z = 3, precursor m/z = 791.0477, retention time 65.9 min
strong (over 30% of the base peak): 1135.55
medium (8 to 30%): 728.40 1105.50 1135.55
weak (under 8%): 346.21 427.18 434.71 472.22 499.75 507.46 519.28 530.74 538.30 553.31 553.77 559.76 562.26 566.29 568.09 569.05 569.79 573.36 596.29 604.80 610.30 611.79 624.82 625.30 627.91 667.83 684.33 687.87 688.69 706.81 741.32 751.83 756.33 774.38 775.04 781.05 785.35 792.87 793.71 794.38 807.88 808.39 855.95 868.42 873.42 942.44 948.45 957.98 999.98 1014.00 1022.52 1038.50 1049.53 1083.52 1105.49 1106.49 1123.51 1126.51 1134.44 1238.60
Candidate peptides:
1) LDTHVYSGYSIPPNYDSMIAK: 0.90
Mods: none
Error: +0.5 ppm
Matched intensity: 41%
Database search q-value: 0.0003
Observed mass: 2370.121 Da
Peak annotations: 1038.50 is y9 | 1135.55 is y10 | 624.82 is y11++ | 566.29 is b5 | 873.42 is b8 | 1123.51 is b10 | 562.26 is b10++ | 559.76 is y10-NH3++ | 1105.49 is b10-H2O | 538.30 is a5 | 472.22 is PPNY internal

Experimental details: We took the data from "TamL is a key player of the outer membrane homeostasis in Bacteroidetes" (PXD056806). The origin of the sample is Flavobacterium johnsoniae. The sample: medium: CYE medium. Digestion enzyme: trypsin. What were the spectra measured on? timsTOF Pro.